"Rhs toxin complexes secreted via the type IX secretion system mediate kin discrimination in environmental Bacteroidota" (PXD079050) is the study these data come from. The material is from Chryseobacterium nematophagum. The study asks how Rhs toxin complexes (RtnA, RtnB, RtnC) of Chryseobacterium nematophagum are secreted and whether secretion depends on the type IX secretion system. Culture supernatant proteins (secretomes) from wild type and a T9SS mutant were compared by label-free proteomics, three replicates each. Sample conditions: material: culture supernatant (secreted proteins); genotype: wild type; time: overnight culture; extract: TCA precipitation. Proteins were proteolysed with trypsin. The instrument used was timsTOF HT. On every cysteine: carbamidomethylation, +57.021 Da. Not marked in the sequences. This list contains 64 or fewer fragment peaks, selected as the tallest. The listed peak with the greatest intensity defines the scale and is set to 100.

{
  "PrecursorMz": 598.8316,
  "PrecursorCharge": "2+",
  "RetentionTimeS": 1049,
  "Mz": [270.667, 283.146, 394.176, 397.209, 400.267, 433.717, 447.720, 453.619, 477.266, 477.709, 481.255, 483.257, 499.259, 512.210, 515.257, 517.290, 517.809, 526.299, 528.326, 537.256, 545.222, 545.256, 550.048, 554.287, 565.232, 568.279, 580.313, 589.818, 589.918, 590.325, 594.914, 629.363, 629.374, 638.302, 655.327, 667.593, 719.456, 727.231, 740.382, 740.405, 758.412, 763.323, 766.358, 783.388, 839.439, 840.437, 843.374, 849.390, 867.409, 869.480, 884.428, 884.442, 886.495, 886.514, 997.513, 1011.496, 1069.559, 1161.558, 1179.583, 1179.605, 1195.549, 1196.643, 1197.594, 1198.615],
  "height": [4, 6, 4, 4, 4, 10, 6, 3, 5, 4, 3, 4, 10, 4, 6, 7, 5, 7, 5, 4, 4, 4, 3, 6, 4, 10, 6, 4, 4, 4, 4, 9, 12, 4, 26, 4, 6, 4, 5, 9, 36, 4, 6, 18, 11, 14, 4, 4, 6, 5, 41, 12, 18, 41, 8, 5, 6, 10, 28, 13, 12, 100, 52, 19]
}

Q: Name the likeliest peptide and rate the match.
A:
1. YFKETQRPK [firm, 99%]

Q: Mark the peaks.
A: 1196.643 is precursor | 886.514 is y7 | 758.412 is y6 | 629.374 is y5 | 568.279 is b4 | 740.405 is y6-H2O | 517.290 is y8²⁺ | 283.146 is a2 | 528.326 is y4 | 869.480 is y7-NH3 | 590.325 is precursor-H2O²⁺ M+1 | 589.818 is precursor-H2O²⁺ | 400.267 is y3